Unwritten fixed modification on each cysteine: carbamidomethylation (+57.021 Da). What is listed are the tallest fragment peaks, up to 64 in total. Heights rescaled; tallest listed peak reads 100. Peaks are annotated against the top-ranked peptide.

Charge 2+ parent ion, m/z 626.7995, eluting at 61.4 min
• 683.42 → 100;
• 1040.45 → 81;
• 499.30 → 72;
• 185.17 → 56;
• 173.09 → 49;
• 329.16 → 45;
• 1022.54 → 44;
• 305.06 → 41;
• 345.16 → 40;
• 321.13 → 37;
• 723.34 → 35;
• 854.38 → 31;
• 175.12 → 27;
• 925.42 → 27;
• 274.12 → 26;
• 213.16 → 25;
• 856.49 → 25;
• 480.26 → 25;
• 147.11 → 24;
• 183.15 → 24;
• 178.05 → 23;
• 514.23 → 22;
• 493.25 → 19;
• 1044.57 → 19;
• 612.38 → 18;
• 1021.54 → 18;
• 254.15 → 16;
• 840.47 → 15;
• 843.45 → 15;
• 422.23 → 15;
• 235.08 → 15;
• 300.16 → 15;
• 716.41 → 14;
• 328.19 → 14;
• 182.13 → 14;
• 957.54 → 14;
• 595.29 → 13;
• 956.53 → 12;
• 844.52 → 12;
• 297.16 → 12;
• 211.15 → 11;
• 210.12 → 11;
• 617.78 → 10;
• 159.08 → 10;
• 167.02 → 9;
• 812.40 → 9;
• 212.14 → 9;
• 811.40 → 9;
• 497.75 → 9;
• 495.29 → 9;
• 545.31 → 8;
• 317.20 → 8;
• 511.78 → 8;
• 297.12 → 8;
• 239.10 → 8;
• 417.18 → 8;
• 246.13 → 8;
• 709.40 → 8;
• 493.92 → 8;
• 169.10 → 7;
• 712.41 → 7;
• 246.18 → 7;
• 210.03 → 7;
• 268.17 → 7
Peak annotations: y1 +R 175.12; y4 +SFA 480.26; y5 +D 595.29; y6 +Q 723.34; y7 +M 854.38; y8 +A 925.42; y9 +D 1040.45; b2 +VL 213.16; b3 +D 328.19; a2 185.17; int. LDA 300.16
Suggested sequence: VLDAMQDSFAR 90%
Mods: none; Molecular formula: C53H85N15O18S; Error: -5.8 ppm; Intensity explained: 26%; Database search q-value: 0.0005; Organism: Mus musculus; Cleavage: one end was not made by the enzyme

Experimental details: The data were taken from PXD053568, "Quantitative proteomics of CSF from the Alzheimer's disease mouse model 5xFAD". The analysed material came from Mus musculus. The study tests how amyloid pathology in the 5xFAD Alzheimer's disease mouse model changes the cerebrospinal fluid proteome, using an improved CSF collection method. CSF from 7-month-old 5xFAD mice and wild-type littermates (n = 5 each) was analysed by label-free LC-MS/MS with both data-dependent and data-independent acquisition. Sample details: material: cerebrospinal fluid. Peptides were generated by digestion with trypsin. Mass spectrometer: Q Exactive HF. Fragmentation method: HCD.